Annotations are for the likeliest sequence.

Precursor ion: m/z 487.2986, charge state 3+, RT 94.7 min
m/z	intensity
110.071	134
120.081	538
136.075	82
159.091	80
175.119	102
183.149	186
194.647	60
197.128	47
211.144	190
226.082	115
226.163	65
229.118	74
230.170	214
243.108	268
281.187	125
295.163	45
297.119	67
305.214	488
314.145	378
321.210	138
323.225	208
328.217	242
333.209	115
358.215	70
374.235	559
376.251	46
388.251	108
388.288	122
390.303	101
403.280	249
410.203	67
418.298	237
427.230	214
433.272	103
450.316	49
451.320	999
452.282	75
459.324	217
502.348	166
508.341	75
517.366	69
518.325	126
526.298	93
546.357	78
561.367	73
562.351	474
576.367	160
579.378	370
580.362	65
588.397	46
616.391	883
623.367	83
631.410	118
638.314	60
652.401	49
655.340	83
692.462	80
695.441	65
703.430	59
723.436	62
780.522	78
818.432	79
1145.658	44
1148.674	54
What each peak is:
451.320: y1
305.214: intact tag
562.351: y2-NH3
314.145: b3
579.378: y2
243.108: b2
403.280: y4++
427.230: b4
226.082: b2-NH3
526.298: b5
655.340: b6
692.462: y3
561.367: y2-H2O
410.203: b4-NH3
297.119: b3-NH3
226.163: y1++
638.314: b6-NH3
Assignment: NQALVELLQK[TMTpro] - high
Mods: a TMTpro tag on K10
Molecular formula: C59[13C]7H115N15[15N]2O19
Calculated monoisotopic mass: 1458.8731 Da
Bonds covered: 8 of 9
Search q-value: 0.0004
From protein: Rho guanine nucleotide exchange factor 2 (Arhgef2, Q60875)
Residues: 602-611
Protein's organism: Mus musculus
Precursor neutral mass: 1458.874 Da
Order not shown by the fragments: N1-Q2

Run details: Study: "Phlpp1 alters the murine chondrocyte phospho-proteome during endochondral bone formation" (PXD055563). The sample was taken from Mus musculus. Sample details: material: chondrocytes; extract: total protein (unenriched); fraction: 05. Peptides were produced with trypsin as the protease. Measured on Orbitrap Fusion Lumos.